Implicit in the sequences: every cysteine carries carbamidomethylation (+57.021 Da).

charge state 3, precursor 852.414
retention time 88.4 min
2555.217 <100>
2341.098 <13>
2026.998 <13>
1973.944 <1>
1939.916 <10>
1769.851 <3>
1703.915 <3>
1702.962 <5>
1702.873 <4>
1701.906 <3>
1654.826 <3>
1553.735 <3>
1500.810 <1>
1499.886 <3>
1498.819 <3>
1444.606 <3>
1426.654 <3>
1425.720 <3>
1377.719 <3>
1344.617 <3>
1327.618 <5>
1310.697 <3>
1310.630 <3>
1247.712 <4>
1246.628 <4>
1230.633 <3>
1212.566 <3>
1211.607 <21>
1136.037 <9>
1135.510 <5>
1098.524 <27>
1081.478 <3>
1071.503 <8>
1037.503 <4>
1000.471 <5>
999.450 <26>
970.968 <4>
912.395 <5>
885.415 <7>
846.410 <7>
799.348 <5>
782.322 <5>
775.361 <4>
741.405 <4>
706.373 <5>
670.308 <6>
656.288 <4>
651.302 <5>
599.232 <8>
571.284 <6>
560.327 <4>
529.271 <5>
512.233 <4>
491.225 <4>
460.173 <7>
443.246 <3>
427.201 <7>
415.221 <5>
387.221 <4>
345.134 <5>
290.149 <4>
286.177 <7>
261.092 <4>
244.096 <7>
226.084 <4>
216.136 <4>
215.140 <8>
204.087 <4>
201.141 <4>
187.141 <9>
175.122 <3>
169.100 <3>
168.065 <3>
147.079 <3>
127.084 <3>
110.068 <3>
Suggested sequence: TLAENSGLDTQDVIVSLENEHDR, probability 0.99
Modifications: none
Formula: C105H171N31O43
Calculated monoisotopic mass: 2554.2147 Da
Backbone bonds with an ion: 16 of 22
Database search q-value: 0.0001
Observed mass: 2554.220 Da
Order taken from the database: T1-L2, G7-L8, D12-V13, S16-L17, E18-E20
Fragment matches: y1 at 175.122 | a2 at 187.141 | b2 at 215.140 | internal EN-H2O at 226.084 | internal EN at 244.096 | b3 at 286.177 | y2 at 290.149 | b4 at 415.221 | y3 at 427.201 | internal DTQD at 460.173 | y8-H2O(2+) at 491.225 | b5-NH3 at 512.233 | b5 at 529.271 | b7-NH3 at 656.288 | y6 at 799.348 | precursor-H2O(3+) at 846.410 | y15(2+) at 885.415 | y8 at 999.450 | y9-NH3 at 1081.478 | y9 at 1098.524 | y20(2+) at 1135.510 | y10 at 1211.607 | b13-NH3 at 1327.618 | b13 at 1344.617 | y12 at 1425.720 | y13 at 1553.735 | y14 at 1654.826 | y15 at 1769.851 | y17 at 1939.916 | y18 at 2026.998 | y21 at 2341.098

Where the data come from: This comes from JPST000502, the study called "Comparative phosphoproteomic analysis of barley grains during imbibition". The sample: organism: Hordeum vulgare; strain: Golden Promise; material: embryo; extract: phosphopeptide enrichment (HAMMOC, titania). The proteins were cleaved with trypsin. Source instrument: TripleTOF 5600.